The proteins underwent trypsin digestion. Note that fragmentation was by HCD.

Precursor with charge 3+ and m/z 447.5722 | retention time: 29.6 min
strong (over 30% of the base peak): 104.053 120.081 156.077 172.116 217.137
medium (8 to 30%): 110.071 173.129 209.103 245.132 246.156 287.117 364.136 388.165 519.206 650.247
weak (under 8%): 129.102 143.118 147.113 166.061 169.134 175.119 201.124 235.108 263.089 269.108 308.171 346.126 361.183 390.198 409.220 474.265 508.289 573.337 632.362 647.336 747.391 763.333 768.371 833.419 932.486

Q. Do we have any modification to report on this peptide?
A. The answer is no.

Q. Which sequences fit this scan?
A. TVAHVMEVIDAR, probability 99%

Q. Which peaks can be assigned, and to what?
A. 175.119 y1; 246.156 y2; 361.183 y3; 474.265 y4; 573.337 y5; 833.419 y7; 932.486 y8; 201.124 b2; 409.220 b4; 508.289 b5; 768.371 b7; 173.129 a2; 308.171 internal VAH; 104.053 M immonium; 110.071 H immonium

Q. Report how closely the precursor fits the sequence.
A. Referenced to the computed m/z of 447.5712, the error is +2.2 ppm.

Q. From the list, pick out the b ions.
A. b2, b4, b5 and b7.

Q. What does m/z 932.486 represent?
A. m/z 932.486 is y8: the last 8 residues (VMEVIDAR), charge 1+.

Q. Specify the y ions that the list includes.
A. y1, y2, y3, y4, y5, y7 and y8.